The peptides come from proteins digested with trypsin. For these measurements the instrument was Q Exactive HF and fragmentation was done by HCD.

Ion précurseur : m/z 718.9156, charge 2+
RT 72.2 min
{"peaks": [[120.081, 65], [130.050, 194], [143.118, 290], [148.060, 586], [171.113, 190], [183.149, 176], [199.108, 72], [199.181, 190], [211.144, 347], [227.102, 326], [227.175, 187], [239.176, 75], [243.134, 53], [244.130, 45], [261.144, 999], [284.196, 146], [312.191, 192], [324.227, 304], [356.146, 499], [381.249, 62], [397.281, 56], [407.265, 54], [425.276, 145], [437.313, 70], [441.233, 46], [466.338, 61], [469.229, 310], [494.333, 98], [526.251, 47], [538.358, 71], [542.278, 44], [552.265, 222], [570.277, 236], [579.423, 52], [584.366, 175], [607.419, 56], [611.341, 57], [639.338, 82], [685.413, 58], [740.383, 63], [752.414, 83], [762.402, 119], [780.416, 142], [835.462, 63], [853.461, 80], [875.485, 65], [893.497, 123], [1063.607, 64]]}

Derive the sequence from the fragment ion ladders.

With m/z 718.9156 and charge 2+, the precursor has a neutral mass of 1435.817 Da.

In the y series, reading runs from the C-terminus and begins at water plus a proton (19.018):
y1 148.060: +129.042 = E
y2 261.144: +113.084 = L/I
y(n) 584.366: +323.222 = unidentified residues
y(n) 685.413: +101.047 = T
From the final y ion to the full peptide (MH+): 751.41 = unidentified residues

Reading from the N-terminal end, the b series starts at a proton (1.007):
b2 171.113: +170.106 = a gap (could be A + V, or G + L/I, in either order)
b3 284.196: +113.083 = L/I
b4 381.249: +97.053 = P
b6 639.338: +258.089 = tentatively E + E
b7 752.414: +113.076 = L/I
b8 853.461: +101.047 = T
b10 1063.607: +210.146 = a gap (could be L/I + P, in either order)
From the final b ion to the whole peptide (MH+ minus water): 355.21 = unidentified residues

Given the precursor mass, the b ion at 1063.607 and the y ion at 261.144 break bonds that are 113.08 apart: L/I

Reading, N- to C-terminus: [170.106 Da]LP[258.089 Da]LT[210.146 Da]LLE (unresolved stretches are given as masses). Leu and Ile weigh the same, so both are written L.

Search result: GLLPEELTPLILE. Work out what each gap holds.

GL accounts for the 170.106 gap (calc. 170.106).
EE accounts for the 258.089 gap (calc. 258.085).
PL accounts for the 210.146 gap (calc. 210.137).
Whole peptide: calculated 1435.817 Da, measured 1435.817.

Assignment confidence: 99%
Assignments: 130.050 is y1-H2O; 143.118 is a2; 148.060 is y1; 171.113 is b2; 183.149 is internal-LP-CO; 199.108 is internal-TP; 199.181 is internal-LL-CO; 211.144 is internal-LP; 227.102 is internal-PE; 227.175 is internal-LL; 243.134 is y2-H2O; 261.144 is y2; 284.196 is b3; 312.191 is internal-LTP; 324.227 is internal-LLP; 356.146 is internal-PEE; 381.249 is b4; 425.276 is internal-LTPL; 437.313 is internal-PLIL; 441.233 is internal-ELTP; 469.229 is internal-LPEE; 570.277 is internal-PEELT; 584.366 is y5; 611.341 is a6; 639.338 is b6; 685.413 is y6; 752.414 is b7; 835.462 is b8-H2O; 853.461 is b8; 1063.607 is b10